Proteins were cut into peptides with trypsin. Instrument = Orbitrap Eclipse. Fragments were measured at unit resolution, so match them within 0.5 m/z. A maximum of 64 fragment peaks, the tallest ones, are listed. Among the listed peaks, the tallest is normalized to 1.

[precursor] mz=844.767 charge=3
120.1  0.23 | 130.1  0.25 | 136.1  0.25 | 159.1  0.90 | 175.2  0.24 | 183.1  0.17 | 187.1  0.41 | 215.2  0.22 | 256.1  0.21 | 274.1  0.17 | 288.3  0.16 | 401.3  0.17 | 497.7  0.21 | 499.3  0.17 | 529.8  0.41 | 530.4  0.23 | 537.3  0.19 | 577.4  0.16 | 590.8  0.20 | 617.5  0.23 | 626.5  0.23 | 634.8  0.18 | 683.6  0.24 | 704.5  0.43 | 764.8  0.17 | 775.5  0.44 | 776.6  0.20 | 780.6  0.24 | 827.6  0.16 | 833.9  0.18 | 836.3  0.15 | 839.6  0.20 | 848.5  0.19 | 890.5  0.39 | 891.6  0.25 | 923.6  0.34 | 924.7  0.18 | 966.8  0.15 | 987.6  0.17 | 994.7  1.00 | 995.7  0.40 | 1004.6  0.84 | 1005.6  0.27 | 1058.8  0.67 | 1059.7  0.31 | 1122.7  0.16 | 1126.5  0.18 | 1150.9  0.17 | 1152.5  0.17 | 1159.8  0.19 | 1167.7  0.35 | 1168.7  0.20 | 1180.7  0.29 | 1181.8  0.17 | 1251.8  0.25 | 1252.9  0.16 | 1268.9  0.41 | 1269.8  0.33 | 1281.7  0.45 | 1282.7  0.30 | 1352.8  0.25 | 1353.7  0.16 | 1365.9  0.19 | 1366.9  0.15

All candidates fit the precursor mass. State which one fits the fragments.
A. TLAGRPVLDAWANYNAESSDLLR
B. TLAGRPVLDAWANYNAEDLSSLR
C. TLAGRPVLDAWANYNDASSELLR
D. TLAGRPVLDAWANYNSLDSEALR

C - TLAGRPVLDAWANYNDASSELLR. b and y ions that find a matching peak: 22 for A, 21 for B, 26 for C and 21 for D.

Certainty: almost certain
Interpreted peaks: 136.1 Y immonium; 159.1 W immonium; 175.2 y1; 187.1 a2; 215.2 b2; 288.3 y2; 401.3 y3; 499.3 b5; 530.4 y4; 590.8 b11²⁺; 617.5 y5; 626.5 b12²⁺; 683.6 b13²⁺; 704.5 y6; 775.5 y7; 776.6 y7 iso1; 780.6 a8; 890.5 y8; 891.6 y8 iso1; 923.6 b9; 924.7 b9 iso1; 987.6 y9-NH3; 994.7 b10; 995.7 b10 iso1; 1004.6 y9; 1005.6 y9 iso1; 1159.8 y21²⁺; 1167.7 y10; 1168.7 y10 iso1; 1180.7 b11; 1181.8 b11 iso1; 1251.8 b12; 1252.9 b12 iso1; 1281.7 y11; 1282.7 y11 iso1; 1352.8 y12; 1353.7 y12 iso1; 1365.9 b13; 1366.9 b13 iso1